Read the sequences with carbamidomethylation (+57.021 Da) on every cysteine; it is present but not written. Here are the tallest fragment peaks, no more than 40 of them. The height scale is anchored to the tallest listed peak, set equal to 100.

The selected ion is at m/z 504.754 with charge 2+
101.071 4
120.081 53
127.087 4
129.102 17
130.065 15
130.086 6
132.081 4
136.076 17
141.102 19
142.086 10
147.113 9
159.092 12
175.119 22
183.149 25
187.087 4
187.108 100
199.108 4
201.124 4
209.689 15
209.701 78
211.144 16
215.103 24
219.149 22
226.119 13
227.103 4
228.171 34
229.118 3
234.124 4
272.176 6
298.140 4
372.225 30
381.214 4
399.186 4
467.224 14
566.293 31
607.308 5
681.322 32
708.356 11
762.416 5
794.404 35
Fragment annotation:
| m/z | ion |
|---|---|
| 175.119 | y1 +R |
| 467.224 | y3 +YE |
| 566.293 | y4 +V |
| 681.322 | y5 +D |
| 794.404 | y6 +L |
| 215.103 | b2 +DV |
| 187.108 | a2 |
| 136.076 | imm. Y |
Interpretation: DVLDVYER (99%)
PTMs: none | Formula: C44H69N11O16 | Calculated monoisotopic mass: 1007.4924 Da | Matched intensity: 38% | Bond coverage: 5 of 7 | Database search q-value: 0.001 | Residues the ladder does not order: D1-V2, Y6-E7

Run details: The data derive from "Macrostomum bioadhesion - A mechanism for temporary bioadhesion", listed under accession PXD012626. The sample was sourced from Macrostomum lignano. The sample: strain: DV1; material: tail tissue; extract: deglycosylated. Proteolytic enzyme: trypsin. Setup: Q Exactive, HCD.